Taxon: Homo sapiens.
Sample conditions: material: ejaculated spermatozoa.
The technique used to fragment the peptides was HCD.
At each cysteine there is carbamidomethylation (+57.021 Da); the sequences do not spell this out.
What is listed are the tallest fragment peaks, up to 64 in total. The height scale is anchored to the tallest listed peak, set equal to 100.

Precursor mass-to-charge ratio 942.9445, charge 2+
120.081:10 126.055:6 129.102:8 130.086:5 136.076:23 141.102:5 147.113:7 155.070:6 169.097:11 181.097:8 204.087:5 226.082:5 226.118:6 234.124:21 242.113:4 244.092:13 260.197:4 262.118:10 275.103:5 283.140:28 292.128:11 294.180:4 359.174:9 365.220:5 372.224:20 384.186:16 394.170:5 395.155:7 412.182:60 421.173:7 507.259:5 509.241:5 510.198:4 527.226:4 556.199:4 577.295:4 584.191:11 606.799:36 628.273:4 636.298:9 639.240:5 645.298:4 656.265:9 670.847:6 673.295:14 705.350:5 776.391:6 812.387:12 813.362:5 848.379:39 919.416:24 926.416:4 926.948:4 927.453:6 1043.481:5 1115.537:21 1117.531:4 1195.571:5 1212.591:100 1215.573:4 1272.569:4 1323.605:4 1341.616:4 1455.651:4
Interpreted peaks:
120.08  imm(F)
129.10  y1-H2O
130.09  y1-NH3
141.10  internal PA-CO
147.11  y1
169.10  internal PA
226.08  internal NE-H2O
234.12  a2
244.09  internal NE
260.20  y2
262.12  b2
283.14  internal PAN
294.18  internal PPV
359.17  b3
365.22  internal PPVA
412.18  internal PANE
507.26  y4
527.23  b5-NH3
577.30  internal PPVAPD
606.80  y11++
636.30  y5
645.30  a6
656.27  b6-NH3
673.30  b6
812.39  y15++
848.38  y7
919.42  y8
1115.54  y10
1117.53  b11-NH3
1195.57  y11-NH3
1212.59  y11
Proposed sequence: NFPANEPPVAPDESCLK - confident
Molecular formula: C82H125N21O28S
Precursor mass error: +1.1 ppm
Share of listed intensity explained: 69%
Cleavages seen: 10 of 16
Species: Homo sapiens
Order not fixed by the main ion series: N1-F2, A4-E6, P8-V9, P11-D12, S14-C15